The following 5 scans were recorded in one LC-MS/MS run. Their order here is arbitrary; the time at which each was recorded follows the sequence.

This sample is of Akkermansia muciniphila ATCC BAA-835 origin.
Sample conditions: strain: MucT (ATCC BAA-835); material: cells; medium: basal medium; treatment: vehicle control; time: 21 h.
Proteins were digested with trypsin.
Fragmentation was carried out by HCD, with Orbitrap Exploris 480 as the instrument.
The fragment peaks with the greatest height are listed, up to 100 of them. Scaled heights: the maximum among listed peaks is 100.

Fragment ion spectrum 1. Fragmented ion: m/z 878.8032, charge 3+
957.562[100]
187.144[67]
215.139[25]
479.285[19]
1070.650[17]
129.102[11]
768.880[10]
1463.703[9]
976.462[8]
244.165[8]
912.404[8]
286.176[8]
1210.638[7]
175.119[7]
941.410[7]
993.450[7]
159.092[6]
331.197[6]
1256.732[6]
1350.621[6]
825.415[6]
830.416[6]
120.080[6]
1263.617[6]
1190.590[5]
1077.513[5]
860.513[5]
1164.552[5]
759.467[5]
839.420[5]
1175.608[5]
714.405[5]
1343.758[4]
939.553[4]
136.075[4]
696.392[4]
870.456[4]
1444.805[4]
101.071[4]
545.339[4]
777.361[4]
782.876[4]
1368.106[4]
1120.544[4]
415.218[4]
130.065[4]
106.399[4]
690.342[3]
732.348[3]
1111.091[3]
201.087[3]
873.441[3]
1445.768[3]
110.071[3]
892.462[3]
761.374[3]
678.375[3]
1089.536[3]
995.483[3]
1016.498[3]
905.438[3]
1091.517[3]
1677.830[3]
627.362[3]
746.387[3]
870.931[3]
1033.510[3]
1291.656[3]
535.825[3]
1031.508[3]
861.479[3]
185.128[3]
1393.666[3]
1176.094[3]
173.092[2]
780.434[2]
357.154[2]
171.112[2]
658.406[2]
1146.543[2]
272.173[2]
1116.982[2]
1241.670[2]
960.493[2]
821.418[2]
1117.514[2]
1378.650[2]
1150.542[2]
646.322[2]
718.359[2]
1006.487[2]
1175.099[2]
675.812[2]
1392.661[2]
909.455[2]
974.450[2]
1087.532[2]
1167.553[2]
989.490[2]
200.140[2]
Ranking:
* TIAECKMKEGVTSWLPTTLTLSPK	very strong, 99%
Labelled peaks: 244.165 -> y2 +PK, 331.197 -> y3 +S, 658.406 -> y6 +LTL, 759.467 -> y7 +T, 860.513 -> y8 +T, 957.562 -> y9 +P, 479.285 -> y9(2+), 1070.650 -> y10 +L, 535.825 -> y10(2+), 1256.732 -> y11 +W, 1343.758 -> y12 +S, 1444.805 -> y13 +T, 1175.099 -> y21(2+), 1210.638 -> y22(2+) +A, 215.139 -> b2 +TI, 286.176 -> b3 +A, 415.218 -> b4 +E, 646.322 -> b6 +CK, 777.361 -> b7 +M, 1091.517 -> b10 +KEG, 1190.590 -> b11 +V, 1291.656 -> b12 +T, 1378.650 -> b13 +S, 782.876 -> b14(2+) +W, 1677.830 -> b15 +L, 839.420 -> b15(2+), 129.102 -> y1-H2O, 939.553 -> y9-H2O, 1016.498 -> b9-H2O, 830.416 -> b15-H2O(2+), 1087.532 -> b20-NH3(2+), 187.144 -> a2, 173.092 -> internal AE-CO, 185.128 -> internal IA, 201.087 -> internal AE, 159.092 -> imm W, 1175.608 -> y21(2+) M+1
RT (min): 36.3

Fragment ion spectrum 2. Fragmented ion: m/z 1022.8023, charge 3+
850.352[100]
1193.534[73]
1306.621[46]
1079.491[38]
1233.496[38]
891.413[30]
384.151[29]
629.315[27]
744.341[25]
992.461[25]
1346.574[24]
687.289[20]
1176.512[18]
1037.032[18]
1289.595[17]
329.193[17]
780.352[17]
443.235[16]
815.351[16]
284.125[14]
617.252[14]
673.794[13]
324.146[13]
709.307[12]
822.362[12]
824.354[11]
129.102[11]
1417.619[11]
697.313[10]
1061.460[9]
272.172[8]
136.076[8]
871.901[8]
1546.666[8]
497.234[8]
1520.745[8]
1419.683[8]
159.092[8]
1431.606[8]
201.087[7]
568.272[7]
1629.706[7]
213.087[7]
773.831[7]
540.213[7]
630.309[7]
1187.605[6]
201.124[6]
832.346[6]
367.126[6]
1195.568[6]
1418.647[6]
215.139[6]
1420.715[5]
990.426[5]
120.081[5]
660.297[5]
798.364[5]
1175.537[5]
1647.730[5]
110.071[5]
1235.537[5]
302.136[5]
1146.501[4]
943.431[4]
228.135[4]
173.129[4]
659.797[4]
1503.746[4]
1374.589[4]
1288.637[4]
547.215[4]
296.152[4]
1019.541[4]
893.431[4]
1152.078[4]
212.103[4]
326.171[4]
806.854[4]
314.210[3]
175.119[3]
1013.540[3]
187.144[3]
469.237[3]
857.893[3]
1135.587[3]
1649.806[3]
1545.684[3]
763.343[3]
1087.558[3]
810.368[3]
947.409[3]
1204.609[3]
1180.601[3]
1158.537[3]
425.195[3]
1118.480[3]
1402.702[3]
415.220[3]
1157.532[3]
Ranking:
* HWTDFYPNGDIAETLLNSTFDWNGPR	very strong, 99%
Labelled peaks: 175.119 -> y1 +R, 272.172 -> y2 +P, 329.193 -> y3 +G, 443.235 -> y4 +N, 629.315 -> y5 +W, 744.341 -> y6 +D, 891.413 -> y7 +F, 992.461 -> y8 +T, 1079.491 -> y9 +S, 1193.534 -> y10 +N, 1306.621 -> y11 +L, 1419.683 -> y12 +L, 1520.745 -> y13 +T, 1649.806 -> y14 +E, 324.146 -> b2 +HW, 425.195 -> b3 +T, 540.213 -> b4 +D, 687.289 -> b5 +F, 850.352 -> b6 +Y, 947.409 -> b7 +P, 1061.460 -> b8 +N, 1118.480 -> b9 +G, 1233.496 -> b10 +D, 617.252 -> b10(2+), 1346.574 -> b11 +I, 673.794 -> b11(2+), 1417.619 -> b12 +A, 709.307 -> b12(2+), 1546.666 -> b13 +E, 773.831 -> b13(2+), 1647.730 -> b14 +T, 824.354 -> b14(2+), 1175.537 -> y10-H2O, 1176.512 -> y10-NH3, 1289.595 -> y11-NH3, 1503.746 -> y13-NH3, 832.346 -> b6-H2O, 1629.706 -> b14-H2O, 815.351 -> b14-H2O(2+), 871.901 -> b15-H2O(2+), 296.152 -> a2, 822.362 -> a6, 187.144 -> internal TL-CO, 201.087 -> internal AE, 212.103 -> internal PN, 215.139 -> internal TL, 228.135 -> internal LN, 284.125 -> internal AET-H2O, 302.136 -> internal AET, 384.151 -> internal PNGD, 415.220 -> internal IAET, 497.234 -> internal PNGDI, 568.272 -> internal PNGDIA, 110.071 -> imm H, 120.081 -> imm F, 136.076 -> imm Y, 159.092 -> imm W
RT (min): 53.1

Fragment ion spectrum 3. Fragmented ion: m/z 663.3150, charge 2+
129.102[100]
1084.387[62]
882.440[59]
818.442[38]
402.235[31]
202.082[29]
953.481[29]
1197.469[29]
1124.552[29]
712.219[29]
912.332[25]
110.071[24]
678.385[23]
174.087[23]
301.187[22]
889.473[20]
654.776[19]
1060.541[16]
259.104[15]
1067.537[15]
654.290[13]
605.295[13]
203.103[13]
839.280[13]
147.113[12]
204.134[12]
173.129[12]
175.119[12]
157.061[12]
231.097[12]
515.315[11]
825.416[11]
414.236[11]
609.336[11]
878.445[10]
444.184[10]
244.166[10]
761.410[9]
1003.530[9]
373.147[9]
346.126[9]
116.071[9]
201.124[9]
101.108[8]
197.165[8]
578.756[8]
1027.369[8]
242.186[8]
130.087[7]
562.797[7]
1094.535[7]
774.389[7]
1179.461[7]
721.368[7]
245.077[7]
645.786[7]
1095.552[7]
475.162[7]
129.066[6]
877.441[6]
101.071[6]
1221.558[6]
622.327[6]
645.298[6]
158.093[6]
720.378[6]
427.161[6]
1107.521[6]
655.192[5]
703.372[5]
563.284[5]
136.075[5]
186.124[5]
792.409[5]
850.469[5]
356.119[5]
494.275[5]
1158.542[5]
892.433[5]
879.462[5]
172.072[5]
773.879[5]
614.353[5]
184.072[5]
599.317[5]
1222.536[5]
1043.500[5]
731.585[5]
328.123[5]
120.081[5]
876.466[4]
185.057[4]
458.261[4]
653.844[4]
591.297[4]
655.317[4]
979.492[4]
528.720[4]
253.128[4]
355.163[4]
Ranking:
* NSGNAGM(ox)YITGPK	very strong, 99%
Labelled peaks: 147.113 -> y1 +K, 244.166 -> y2 +P, 301.187 -> y3 +G, 402.235 -> y4 +T, 515.315 -> y5 +I, 678.385 -> y6 +Y, 825.416 -> y7 +M(ox), 882.440 -> y8 +G, 953.481 -> y9 +A, 1124.552 -> y11 +GN, 202.082 -> b2 +NS, 259.104 -> b3 +G, 373.147 -> b4 +N, 444.184 -> b5 +A, 129.102 -> y1-H2O, 130.087 -> y1-NH3, 818.442 -> y8-CH4SO, 889.473 -> y9-CH4SO, 1060.541 -> y11-CH4SO, 1107.521 -> y11-NH3, 184.072 -> b2-H2O, 185.057 -> b2-NH3, 356.119 -> b4-NH3, 427.161 -> b5-NH3, 174.087 -> a2, 101.108 -> imm K, 136.075 -> imm Y
RT (min): 15.8

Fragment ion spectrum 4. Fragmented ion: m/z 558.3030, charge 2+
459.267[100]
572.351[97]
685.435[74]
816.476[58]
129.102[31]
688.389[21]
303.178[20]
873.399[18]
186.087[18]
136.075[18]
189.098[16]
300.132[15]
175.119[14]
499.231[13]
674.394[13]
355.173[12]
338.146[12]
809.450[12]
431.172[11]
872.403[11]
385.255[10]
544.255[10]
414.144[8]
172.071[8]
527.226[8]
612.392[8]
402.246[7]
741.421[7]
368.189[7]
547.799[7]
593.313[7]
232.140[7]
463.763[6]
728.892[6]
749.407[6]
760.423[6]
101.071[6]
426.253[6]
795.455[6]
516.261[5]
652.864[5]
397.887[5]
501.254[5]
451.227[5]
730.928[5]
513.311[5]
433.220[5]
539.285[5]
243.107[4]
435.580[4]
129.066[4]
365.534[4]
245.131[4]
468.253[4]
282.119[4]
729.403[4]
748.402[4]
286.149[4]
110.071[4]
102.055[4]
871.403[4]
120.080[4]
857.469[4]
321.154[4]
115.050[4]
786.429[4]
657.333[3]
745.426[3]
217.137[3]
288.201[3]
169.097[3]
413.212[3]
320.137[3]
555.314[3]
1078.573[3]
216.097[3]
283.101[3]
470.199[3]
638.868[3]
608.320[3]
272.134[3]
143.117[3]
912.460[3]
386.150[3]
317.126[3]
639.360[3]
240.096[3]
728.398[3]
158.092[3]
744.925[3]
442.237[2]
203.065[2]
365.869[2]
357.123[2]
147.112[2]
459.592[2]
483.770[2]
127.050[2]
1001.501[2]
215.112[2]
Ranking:
* GGGQMLIGVAGR	very strong, 99%
Labelled peaks: 175.119 -> y1 +R, 232.140 -> y2 +G, 303.178 -> y3 +A, 402.246 -> y4 +V, 459.267 -> y5 +G, 572.351 -> y6 +I, 685.435 -> y7 +L, 816.476 -> y8 +M, 115.050 -> b2 +GG, 172.071 -> b3 +G, 300.132 -> b4 +Q, 431.172 -> b5 +M, 544.255 -> b6 +L, 657.333 -> b7 +I, 158.092 -> y1-NH3, 215.112 -> y2-NH3, 286.149 -> y3-NH3, 442.237 -> y5-NH3, 282.119 -> b4-H2O, 283.101 -> b4-NH3, 414.144 -> b5-NH3, 527.226 -> b6-NH3, 272.134 -> a4, 516.261 -> a6, 129.066 -> internal AG, 186.087 -> internal GQ, 217.137 -> internal ML-CO, 243.107 -> internal GGQ, 245.131 -> internal ML, 317.126 -> internal GQM, 101.071 -> imm Q
RT (min): 24.2

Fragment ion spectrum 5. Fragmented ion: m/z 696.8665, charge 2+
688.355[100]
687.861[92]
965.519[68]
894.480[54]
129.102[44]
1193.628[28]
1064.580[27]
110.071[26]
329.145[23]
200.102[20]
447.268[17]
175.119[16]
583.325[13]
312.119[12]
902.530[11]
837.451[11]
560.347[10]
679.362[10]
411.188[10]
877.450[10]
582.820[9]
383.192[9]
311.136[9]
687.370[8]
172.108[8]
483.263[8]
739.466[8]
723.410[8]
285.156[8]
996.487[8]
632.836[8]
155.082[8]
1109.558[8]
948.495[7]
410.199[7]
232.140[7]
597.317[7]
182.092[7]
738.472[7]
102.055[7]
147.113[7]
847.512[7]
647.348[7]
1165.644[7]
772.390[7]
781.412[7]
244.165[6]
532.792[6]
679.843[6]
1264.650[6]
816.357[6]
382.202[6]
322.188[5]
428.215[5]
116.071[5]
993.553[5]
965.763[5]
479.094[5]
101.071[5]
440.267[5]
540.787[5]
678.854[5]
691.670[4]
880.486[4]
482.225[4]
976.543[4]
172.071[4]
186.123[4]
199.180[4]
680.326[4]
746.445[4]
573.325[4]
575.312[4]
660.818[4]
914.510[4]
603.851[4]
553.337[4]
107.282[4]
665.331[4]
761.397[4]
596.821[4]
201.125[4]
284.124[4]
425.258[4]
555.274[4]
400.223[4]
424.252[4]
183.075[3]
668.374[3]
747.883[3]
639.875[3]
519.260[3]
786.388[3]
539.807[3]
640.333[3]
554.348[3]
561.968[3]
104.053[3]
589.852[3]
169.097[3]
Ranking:
* QAEVAGNYLSKGR	very strong, 99%
Labelled peaks: 175.119 -> y1 +R, 232.140 -> y2 +G, 447.268 -> y4 +SK, 560.347 -> y5 +L, 723.410 -> y6 +Y, 837.451 -> y7 +N, 894.480 -> y8 +G, 965.519 -> y9 +A, 483.263 -> y9(2+), 1064.580 -> y10 +V, 532.792 -> y10(2+), 1193.628 -> y11 +E, 597.317 -> y11(2+), 1264.650 -> y12 +A, 632.836 -> y12(2+), 200.102 -> b2 +QA, 329.145 -> b3 +E, 428.215 -> b4 +V, 877.450 -> y8-NH3, 948.495 -> y9-NH3, 182.092 -> b2-H2O, 183.075 -> b2-NH3, 311.136 -> b3-H2O, 312.119 -> b3-NH3, 410.199 -> b4-H2O, 411.188 -> b4-NH3, 482.225 -> b5-NH3, 816.357 -> b8-NH3, 101.071 -> a1, 172.108 -> a2, 687.861 -> parent-H2O(2+), 688.355 -> parent-NH3(2+), 172.071 -> internal GN, 186.123 -> internal KG, 201.125 -> internal LS, 102.055 -> imm E
RT (min): 14.6